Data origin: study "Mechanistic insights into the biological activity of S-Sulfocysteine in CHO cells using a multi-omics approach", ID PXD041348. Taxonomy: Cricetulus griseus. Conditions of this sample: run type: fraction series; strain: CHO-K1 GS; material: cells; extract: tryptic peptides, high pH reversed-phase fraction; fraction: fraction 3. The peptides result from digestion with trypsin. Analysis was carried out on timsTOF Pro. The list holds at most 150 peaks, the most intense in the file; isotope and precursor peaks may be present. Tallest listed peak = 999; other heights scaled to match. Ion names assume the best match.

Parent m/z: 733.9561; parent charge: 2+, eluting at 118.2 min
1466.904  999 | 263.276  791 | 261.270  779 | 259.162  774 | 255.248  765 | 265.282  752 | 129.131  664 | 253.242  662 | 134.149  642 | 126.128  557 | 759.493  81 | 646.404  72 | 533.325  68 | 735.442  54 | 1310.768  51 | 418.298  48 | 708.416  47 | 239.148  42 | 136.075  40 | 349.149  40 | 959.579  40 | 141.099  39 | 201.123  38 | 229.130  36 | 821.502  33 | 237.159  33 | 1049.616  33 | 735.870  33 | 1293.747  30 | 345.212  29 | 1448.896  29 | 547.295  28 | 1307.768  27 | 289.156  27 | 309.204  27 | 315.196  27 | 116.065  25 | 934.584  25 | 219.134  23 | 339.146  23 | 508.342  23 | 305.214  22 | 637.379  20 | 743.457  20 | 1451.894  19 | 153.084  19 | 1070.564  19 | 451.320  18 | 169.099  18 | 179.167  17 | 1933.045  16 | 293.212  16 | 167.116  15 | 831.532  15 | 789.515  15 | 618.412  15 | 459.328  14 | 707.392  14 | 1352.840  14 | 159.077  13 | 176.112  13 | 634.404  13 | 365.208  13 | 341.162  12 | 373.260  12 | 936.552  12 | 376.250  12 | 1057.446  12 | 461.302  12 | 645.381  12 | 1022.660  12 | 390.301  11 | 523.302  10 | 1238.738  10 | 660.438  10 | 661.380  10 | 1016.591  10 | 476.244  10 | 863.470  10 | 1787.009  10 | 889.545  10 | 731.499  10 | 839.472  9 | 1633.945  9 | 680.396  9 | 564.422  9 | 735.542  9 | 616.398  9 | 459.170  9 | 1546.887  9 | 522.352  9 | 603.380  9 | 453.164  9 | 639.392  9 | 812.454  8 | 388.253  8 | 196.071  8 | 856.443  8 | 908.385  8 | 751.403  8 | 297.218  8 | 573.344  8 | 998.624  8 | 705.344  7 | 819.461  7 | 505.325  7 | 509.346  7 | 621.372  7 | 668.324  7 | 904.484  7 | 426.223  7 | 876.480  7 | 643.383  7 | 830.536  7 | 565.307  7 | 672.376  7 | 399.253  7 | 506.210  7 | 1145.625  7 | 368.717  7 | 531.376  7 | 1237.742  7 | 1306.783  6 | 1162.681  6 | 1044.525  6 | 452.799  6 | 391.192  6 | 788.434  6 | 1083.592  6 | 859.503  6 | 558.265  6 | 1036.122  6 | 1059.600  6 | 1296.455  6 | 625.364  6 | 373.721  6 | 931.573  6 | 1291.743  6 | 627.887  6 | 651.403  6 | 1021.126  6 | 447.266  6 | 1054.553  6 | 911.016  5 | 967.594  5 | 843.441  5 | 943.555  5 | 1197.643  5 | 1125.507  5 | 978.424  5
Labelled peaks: 126.128 -> reporter; 129.131 -> reporter; 134.149 -> reporter; 305.214 -> whole tag; 390.301 -> a1; 418.298 -> b1; 451.320 -> y1; 505.325 -> a2; 508.342 -> y2; 509.346 -> y2 M+1; 533.325 -> b2; 618.412 -> a3; 637.379 -> y3; 646.404 -> b3; 708.416 -> y4; 731.499 -> a4; 759.493 -> b4; 821.502 -> y5; 830.536 -> b5; 931.573 -> a6; 934.584 -> y6; 959.579 -> b6; 1016.591 -> b7; 1049.616 -> y7; 1466.904 -> parent
Top candidate: (tmtpro)-IDLLAEGK(tmtpro)
Posterior probability: 0.90
Mods: a TMTpro tag on the N-terminus and a TMTpro tag on K8
Elemental formula: C54[13C]14H117N11[15N]4O19
Monoisotopic mass: 1465.9001 Da
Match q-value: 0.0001
Residues whose order the peaks leave open: none